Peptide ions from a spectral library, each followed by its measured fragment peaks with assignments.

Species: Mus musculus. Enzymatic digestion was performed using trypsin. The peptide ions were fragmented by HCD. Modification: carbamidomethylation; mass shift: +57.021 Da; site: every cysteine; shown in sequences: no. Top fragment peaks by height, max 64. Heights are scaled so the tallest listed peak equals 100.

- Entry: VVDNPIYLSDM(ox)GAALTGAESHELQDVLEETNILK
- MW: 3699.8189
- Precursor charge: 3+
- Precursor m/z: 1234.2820
1. productMz=129.103 rel=13 id=y1-H2O
2. productMz=147.113 rel=11 id=y1
3. productMz=154.123 rel=16
4. productMz=171.149 rel=100 id=a2
5. productMz=183.149 rel=41 id=internal PI-CO
6. productMz=199.144 rel=17 id=b2
7. productMz=211.144 rel=16 id=internal PI
8. productMz=230.077 rel=12 id=internal DN
9. productMz=260.197 rel=35 id=y2
10. productMz=314.171 rel=19 id=b3
11. productMz=327.130 rel=12 id=internal DNP
12. productMz=327.228 rel=11
13. productMz=329.145 rel=31 id=internal VDN
14. productMz=370.178 rel=10
15. productMz=374.207 rel=41 id=internal PIY
16. productMz=412.218 rel=12
17. productMz=428.214 rel=50 id=b4
18. productMz=440.214 rel=35 id=internal DNPI
19. productMz=487.325 rel=11 id=y4
20. productMz=508.242 rel=47 id=b5-NH3
21. productMz=516.243 rel=12
22. productMz=517.249 rel=12
23. productMz=525.265 rel=31 id=b5
24. productMz=534.257 rel=12
25. productMz=535.259 rel=15
26. productMz=588.373 rel=17 id=y5
27. productMz=593.330 rel=32
28. productMz=598.286 rel=13
29. productMz=603.280 rel=15
30. productMz=621.323 rel=46 id=b6-NH3
31. productMz=638.350 rel=16 id=b6
32. productMz=685.320 rel=11
33. productMz=697.320 rel=11
34. productMz=698.323 rel=46
35. productMz=717.415 rel=16 id=y6
36. productMz=846.459 rel=32 id=y7
37. productMz=861.388 rel=13
38. productMz=959.540 rel=36 id=y8
39. productMz=1058.610 rel=11 id=y9
40. productMz=1173.635 rel=15 id=y10
41. productMz=1191.651 rel=33
42. productMz=1219.612 rel=15 id=y23++
43. productMz=1293.157 rel=15 id=y24++
44. productMz=1301.693 rel=35 id=y11
45. productMz=1362.676 rel=16
46. productMz=1394.168 rel=37 id=y26++
47. productMz=1414.772 rel=18 id=y12
48. productMz=1419.723 rel=14
49. productMz=1450.723 rel=14 id=y27++
50. productMz=1451.215 rel=42 id=y27++ M+1
51. productMz=1532.240 rel=12 id=y28++
52. productMz=1532.743 rel=31 id=y28++ M+1
53. productMz=1543.810 rel=16 id=y13
54. productMz=1637.814 rel=12
55. productMz=1890.657 rel=12
56. productMz=2025.003 rel=13 id=y18
$$$$
Assignment confidence: near certain, 99%

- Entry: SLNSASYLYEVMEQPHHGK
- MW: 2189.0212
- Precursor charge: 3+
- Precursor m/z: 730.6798
1. productMz=102.055 rel=6 id=imm. E
2. productMz=120.081 rel=17
3. productMz=129.102 rel=12 id=y1-H2O
4. productMz=130.065 rel=3
5. productMz=130.086 rel=4 id=y1-NH3
6. productMz=133.043 rel=5
7. productMz=136.076 rel=26 id=imm. Y
8. productMz=147.113 rel=4 id=y1
9. productMz=159.092 rel=17
10. productMz=173.129 rel=75 id=a2
11. productMz=175.119 rel=11
12. productMz=183.113 rel=4 id=b2-H2O
13. productMz=184.072 rel=4
14. productMz=187.072 rel=5
15. productMz=201.124 rel=69 id=b2
16. productMz=202.082 rel=11
17. productMz=204.135 rel=4 id=y2
18. productMz=229.118 rel=29
19. productMz=243.134 rel=11
20. productMz=246.127 rel=5
21. productMz=249.160 rel=5
22. productMz=262.151 rel=5
23. productMz=274.121 rel=5
24. productMz=277.155 rel=9
25. productMz=292.129 rel=4
26. productMz=341.193 rel=13 id=y3
27. productMz=346.176 rel=14 id=internal SYL-H2O
28. productMz=356.254 rel=5
29. productMz=358.161 rel=48
30. productMz=364.187 rel=3 id=internal SYL
31. productMz=400.229 rel=3
32. productMz=437.186 rel=23
33. productMz=471.246 rel=24
34. productMz=546.299 rel=8
35. productMz=570.314 rel=10
36. productMz=575.305 rel=20 id=y5
37. productMz=674.356 rel=10
38. productMz=718.297 rel=11
39. productMz=733.408 rel=5
40. productMz=761.390 rel=39
41. productMz=831.383 rel=3
42. productMz=832.395 rel=15 id=y7
43. productMz=846.493 rel=4
44. productMz=859.415 rel=4 id=y14++
45. productMz=892.431 rel=100
46. productMz=895.397 rel=5
47. productMz=909.431 rel=4
48. productMz=947.466 rel=12
49. productMz=963.446 rel=14 id=y8
50. productMz=991.498 rel=58
51. productMz=996.465 rel=5
52. productMz=1010.426 rel=4
53. productMz=1062.508 rel=11 id=y9
54. productMz=1075.600 rel=4
55. productMz=1082.490 rel=5
56. productMz=1084.557 rel=3
57. productMz=1104.586 rel=19
58. productMz=1147.586 rel=4
59. productMz=1191.558 rel=10 id=y10
60. productMz=1232.575 rel=5
61. productMz=1233.614 rel=12
62. productMz=1261.664 rel=4
63. productMz=1354.626 rel=17 id=y11
64. productMz=1467.698 rel=5 id=y12
$$$$
Assignment confidence: near certain, 99%

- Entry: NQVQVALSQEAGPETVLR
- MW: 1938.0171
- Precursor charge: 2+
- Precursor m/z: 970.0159
1. productMz=100.462 rel=7
2. productMz=100.465 rel=9
3. productMz=129.040 rel=10
4. productMz=132.077 rel=14
5. productMz=175.119 rel=11 id=y1
6. productMz=226.082 rel=15 id=b2-NH3
7. productMz=228.134 rel=11 id=internal QV
8. productMz=243.109 rel=80 id=b2
9. productMz=342.178 rel=58 id=b3
10. productMz=359.202 rel=8
11. productMz=470.234 rel=11 id=b4
12. productMz=495.256 rel=12
13. productMz=526.299 rel=9
14. productMz=569.309 rel=13 id=b5
15. productMz=692.381 rel=9
16. productMz=771.437 rel=41 id=y7
17. productMz=842.473 rel=37 id=y8
18. productMz=900.500 rel=9
19. productMz=1099.575 rel=33 id=y10
20. productMz=1186.609 rel=100 id=y11
21. productMz=1299.691 rel=61 id=y12
22. productMz=1370.729 rel=96 id=y13
23. productMz=1469.801 rel=26 id=y14
24. productMz=1597.855 rel=29 id=y15
25. productMz=1696.921 rel=10 id=y16
$$$$
Assignment confidence: near certain, 99%

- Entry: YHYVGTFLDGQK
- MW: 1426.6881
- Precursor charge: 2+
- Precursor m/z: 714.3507
1. productMz=101.072 rel=2 id=imm. Q
2. productMz=110.072 rel=20 id=imm. H
3. productMz=120.081 rel=2 id=imm. F
4. productMz=129.102 rel=8 id=y1-H2O
5. productMz=130.086 rel=2 id=y1-NH3
6. productMz=136.076 rel=6 id=imm. Y
7. productMz=147.113 rel=8 id=y1
8. productMz=166.061 rel=19
9. productMz=175.119 rel=2
10. productMz=186.088 rel=2 id=internal GQ
11. productMz=228.114 rel=11
12. productMz=240.135 rel=2
13. productMz=245.096 rel=2
14. productMz=258.145 rel=3 id=y2-NH3
15. productMz=263.139 rel=2 id=internal YV
16. productMz=273.135 rel=33 id=a2
17. productMz=284.103 rel=30
18. productMz=301.130 rel=100 id=b2
19. productMz=332.193 rel=26 id=y3
20. productMz=376.186 rel=2 id=internal FLD
21. productMz=382.188 rel=2
22. productMz=400.197 rel=2 id=internal HYV
23. productMz=419.230 rel=1 id=internal GTFL
24. productMz=421.209 rel=2 id=internal YVGT
25. productMz=446.183 rel=2 id=b3-H2O
26. productMz=447.221 rel=9 id=y4
27. productMz=453.127 rel=5
28. productMz=464.193 rel=42 id=b3
29. productMz=527.128 rel=6
30. productMz=560.303 rel=9 id=y5
31. productMz=563.263 rel=2 id=b4
32. productMz=632.821 rel=7 id=y11++
33. productMz=696.835 rel=3
34. productMz=707.372 rel=7 id=y6
35. productMz=782.389 rel=2
36. productMz=808.416 rel=3 id=y7
37. productMz=847.431 rel=2 id=y8-H2O
38. productMz=865.442 rel=25 id=y8
39. productMz=964.511 rel=29 id=y9
40. productMz=1075.563 rel=3
41. productMz=1076.561 rel=5
42. productMz=1109.564 rel=5 id=y10-H2O
43. productMz=1127.574 rel=42 id=y10
$$$$
Assignment confidence: near certain, 99%